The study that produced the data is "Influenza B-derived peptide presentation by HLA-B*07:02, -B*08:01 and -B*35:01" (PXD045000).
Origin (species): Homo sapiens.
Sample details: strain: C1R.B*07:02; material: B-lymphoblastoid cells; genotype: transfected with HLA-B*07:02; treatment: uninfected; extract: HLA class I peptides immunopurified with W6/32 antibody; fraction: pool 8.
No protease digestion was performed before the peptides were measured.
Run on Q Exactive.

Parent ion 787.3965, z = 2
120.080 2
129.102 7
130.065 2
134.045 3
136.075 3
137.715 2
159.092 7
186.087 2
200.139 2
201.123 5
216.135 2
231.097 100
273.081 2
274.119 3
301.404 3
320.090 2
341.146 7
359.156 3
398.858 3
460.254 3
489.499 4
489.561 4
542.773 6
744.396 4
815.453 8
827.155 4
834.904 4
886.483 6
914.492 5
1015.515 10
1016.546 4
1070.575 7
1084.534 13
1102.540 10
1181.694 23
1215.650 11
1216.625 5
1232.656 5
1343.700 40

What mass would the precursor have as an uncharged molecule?
It is 1572.778 Da, since (m/z − 1.00728) × 2 gives that value.

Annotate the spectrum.
y1 134.045 | y2 231.097 | y3 359.156 | b2 274.119 | b8 815.453 | b9 886.483 | b10 1015.515 | b11 1102.540 | b12 1215.650 | b13 1343.700 | y3-H2O 341.146 | b11-H2O 1084.534 | b11-H2O++ 542.773 | SL internal 201.123 | SK internal 216.135 | imm W 159.092

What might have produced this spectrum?
WSGVSKGLAESLQPD
Confidence: high

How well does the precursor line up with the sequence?
The computed m/z is 787.3965; the error is therefore 0.0 ppm.

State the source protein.
Cytokine receptor common subunit gamma (IL2RG, P31785), residues 310 to 324.

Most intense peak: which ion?
m/z: 231.097 | Ion: y2 | Description: the last 2 residues (PD), charge 1+

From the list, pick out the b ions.
b2, b8, b9, b10, b11, b12 and b13.